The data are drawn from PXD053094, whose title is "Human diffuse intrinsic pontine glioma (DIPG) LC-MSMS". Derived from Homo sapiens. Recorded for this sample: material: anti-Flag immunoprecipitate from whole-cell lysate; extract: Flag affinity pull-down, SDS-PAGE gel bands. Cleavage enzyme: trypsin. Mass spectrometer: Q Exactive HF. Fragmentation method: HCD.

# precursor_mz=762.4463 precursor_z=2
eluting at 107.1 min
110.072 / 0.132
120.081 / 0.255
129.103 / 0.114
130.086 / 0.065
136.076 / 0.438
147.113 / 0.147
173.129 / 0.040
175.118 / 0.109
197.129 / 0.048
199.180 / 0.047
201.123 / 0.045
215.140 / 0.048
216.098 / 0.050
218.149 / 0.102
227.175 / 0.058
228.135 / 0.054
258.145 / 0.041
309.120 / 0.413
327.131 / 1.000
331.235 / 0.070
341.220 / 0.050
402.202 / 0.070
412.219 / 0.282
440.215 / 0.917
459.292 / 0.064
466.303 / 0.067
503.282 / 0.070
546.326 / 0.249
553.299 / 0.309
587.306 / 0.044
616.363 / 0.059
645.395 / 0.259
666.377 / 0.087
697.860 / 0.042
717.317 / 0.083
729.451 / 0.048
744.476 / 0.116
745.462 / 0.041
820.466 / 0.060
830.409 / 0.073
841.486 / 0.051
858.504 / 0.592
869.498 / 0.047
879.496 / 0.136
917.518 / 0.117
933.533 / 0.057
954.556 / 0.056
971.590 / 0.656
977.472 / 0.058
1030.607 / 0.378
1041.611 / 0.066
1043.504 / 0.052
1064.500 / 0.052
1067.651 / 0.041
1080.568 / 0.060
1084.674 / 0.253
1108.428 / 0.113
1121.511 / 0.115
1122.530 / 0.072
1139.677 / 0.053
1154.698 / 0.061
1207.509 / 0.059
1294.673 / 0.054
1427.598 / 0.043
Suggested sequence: [-18.0106]-ESQLLLNVVSQLAK, probability 75%
Measured neutral mass: 1522.878 Da
Annotated peaks:
- 129.103: y_1-H2O+
- 130.086: y_1-NH3+
- 147.113: y_1+
- 199.180: int LL-CO
- 201.123: y_2-NH3+
- 216.098: int SQ
- 218.149: y_2+
- 227.175: int LL
- 228.135: int LN
- 309.120: b_3-H2O+
- 327.131: b_3+
- 331.235: y_3+
- 341.220: int LLN
- 412.219: a_4+
- 440.215: b_4+
- 459.292: y_4+
- 546.326: y_5+
- 553.299: b_5+
- 645.395: y_6+
- 666.377: b_6+
- 841.486: y_8-NH3+
- 858.504: y_8+
- 879.496: b_8+
- 954.556: y_9-NH3+
- 971.590: y_9+
- 1067.651: y_10-NH3+
- 1084.674: y_10+